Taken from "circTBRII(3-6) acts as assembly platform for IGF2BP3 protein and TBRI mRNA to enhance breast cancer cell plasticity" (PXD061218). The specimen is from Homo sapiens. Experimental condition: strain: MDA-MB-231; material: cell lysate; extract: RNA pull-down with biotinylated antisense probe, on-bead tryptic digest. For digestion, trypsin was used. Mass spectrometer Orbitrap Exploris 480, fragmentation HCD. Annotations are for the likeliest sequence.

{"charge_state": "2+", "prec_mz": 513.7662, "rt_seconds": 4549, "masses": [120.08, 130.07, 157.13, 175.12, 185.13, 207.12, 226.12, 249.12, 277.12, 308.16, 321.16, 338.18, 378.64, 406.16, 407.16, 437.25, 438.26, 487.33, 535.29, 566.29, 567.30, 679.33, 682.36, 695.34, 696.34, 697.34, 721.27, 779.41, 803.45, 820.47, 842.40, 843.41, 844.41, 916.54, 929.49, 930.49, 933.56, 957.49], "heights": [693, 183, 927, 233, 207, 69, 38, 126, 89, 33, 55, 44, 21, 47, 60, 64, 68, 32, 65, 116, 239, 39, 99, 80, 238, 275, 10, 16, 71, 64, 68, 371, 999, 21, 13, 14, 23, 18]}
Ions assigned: 175.12 is y(1); 338.18 is y(2); 437.25 is y(3); 566.29 is y(4); 695.34 is y(5); 842.40 is y(6); 185.13 is b(2); 321.16 is y(2)-NH3; 157.13 is a(2); 249.12 is FE-CO internal; 277.12 is FE internal; 406.16 is FEE internal; 120.08 is imm F
Match: AIFEEVYR - confident
Theoretical neutral mass: 1025.5182 Da
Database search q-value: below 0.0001
Organism: Homo sapiens